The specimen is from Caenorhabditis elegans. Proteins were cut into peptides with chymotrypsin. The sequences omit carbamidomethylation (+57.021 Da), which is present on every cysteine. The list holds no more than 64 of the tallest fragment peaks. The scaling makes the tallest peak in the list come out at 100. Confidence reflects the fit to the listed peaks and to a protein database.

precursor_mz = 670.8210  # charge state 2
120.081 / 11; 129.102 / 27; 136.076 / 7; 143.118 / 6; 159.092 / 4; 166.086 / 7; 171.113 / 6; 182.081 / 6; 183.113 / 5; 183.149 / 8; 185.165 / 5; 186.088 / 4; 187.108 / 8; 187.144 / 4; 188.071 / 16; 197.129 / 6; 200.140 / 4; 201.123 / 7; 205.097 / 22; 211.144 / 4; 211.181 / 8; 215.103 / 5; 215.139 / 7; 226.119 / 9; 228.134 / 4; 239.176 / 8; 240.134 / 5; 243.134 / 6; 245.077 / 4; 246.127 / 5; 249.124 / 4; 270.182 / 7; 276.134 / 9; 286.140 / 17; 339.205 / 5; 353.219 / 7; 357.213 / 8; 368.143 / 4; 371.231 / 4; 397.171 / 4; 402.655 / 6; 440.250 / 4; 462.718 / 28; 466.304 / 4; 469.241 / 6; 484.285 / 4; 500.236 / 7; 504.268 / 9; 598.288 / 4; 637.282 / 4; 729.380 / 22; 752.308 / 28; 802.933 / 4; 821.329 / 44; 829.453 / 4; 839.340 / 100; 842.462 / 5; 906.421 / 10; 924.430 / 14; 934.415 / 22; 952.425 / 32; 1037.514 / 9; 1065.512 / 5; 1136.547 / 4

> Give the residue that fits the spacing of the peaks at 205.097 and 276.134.
Observed difference: 71.037. Matching residue: alanine (A). Residue mass: 71.037.

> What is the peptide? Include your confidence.
NGGRDHDSIIAW
Certainty: 0.99
Other candidates: n/a

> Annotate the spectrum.
205.10: y1+
276.13: y2+
637.28: b6+
752.31: b7+
839.34: b8+
952.43: b9+
1065.51: b10+
1136.55: b11+
368.14: b7-NH3++
821.33: b8-H2O+
934.42: b9-H2O+
924.43: a9+
1037.51: a10+
183.11: int SI-H2O
201.12: int SI
159.09: imm. W